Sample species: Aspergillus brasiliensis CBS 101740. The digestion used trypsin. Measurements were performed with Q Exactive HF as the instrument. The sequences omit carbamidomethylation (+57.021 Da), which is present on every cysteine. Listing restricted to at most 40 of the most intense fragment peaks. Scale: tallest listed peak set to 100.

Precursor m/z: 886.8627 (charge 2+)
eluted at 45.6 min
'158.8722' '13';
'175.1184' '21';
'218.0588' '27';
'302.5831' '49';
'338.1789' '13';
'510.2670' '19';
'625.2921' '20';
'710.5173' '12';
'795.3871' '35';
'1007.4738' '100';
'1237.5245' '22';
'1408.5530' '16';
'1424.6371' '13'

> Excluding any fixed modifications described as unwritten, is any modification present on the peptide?
No modifications to list.

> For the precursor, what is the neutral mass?
The value is 1771.711 Da, the product of (m/z − 1.00728) and 2.

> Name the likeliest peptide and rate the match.
GCFGNDDPDGIDTAYR
Est. probability: 0.99

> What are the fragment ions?
175.12 [y1] | 218.06 [b2] | 338.18 [y2] | 510.27 [y4] | 625.29 [y5] | 795.39 [y7] | 1007.47 [y9] | 1237.52 [y11]

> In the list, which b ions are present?
b2.

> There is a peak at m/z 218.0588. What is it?
The peak at m/z 218.0588 comes from b2, that is, the first 2 residues (GC), charge 1+.

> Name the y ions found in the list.
y1, y2, y4, y5, y7, y9 and y11.